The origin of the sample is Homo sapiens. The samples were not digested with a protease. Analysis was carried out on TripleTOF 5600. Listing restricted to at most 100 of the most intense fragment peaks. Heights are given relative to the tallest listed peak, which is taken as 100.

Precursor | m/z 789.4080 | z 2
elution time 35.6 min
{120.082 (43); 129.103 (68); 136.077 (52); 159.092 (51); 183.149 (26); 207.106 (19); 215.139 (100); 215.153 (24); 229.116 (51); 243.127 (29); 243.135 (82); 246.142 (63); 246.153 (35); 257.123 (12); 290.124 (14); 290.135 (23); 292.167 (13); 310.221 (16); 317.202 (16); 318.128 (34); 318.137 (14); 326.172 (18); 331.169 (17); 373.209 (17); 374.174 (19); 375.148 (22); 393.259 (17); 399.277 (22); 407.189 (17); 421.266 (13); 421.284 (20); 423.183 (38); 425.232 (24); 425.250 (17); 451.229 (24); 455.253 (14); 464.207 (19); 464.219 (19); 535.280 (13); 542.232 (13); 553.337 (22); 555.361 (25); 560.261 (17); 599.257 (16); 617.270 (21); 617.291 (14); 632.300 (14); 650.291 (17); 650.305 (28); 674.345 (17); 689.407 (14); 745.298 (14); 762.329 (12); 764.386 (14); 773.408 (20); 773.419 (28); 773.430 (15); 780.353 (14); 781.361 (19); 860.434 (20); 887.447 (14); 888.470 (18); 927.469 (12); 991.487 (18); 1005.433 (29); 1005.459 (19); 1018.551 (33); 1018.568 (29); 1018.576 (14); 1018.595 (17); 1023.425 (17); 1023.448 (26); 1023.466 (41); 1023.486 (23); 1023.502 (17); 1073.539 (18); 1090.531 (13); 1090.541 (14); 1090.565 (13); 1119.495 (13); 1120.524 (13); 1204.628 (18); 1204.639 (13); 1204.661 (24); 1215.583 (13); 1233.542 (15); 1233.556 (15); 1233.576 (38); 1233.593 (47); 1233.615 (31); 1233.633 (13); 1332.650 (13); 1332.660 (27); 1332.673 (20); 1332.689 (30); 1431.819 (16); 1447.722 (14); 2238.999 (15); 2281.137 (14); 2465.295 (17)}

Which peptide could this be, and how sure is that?
EIMWGYKDPLVNL
Confidence: 99%

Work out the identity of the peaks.
246.142 -> y2, 555.361 -> y5, 1018.551 -> y9, 1204.639 -> y10, 243.135 -> b2, 374.174 -> b3, 560.261 -> b4, 617.270 -> b5, 780.353 -> b6, 1023.466 -> b8, 1120.524 -> b9, 1233.593 -> b10, 617.291 -> b10²⁺, 1332.660 -> b11, 229.116 -> y2-NH3, 542.232 -> b4-H2O, 599.257 -> b5-H2O, 762.329 -> b6-H2O, 1005.459 -> b8-H2O, 1215.583 -> b10-H2O, 215.139 -> a2, 326.172 -> internal DPL, 375.148 -> internal MWG, 407.189 -> internal YKD, 464.219 -> internal GYKD, 136.077 -> imm. Y, 159.092 -> imm. W

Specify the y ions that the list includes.
y2, y5, y9 and y10.

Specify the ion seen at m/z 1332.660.
The ion b11 gives the peak at m/z 1332.660; it corresponds to the first 11 residues (EIMWGYKDPLV), charge 1+.

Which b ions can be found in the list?
b2, b3, b4, b5, b6, b8, b9, b10 and b11.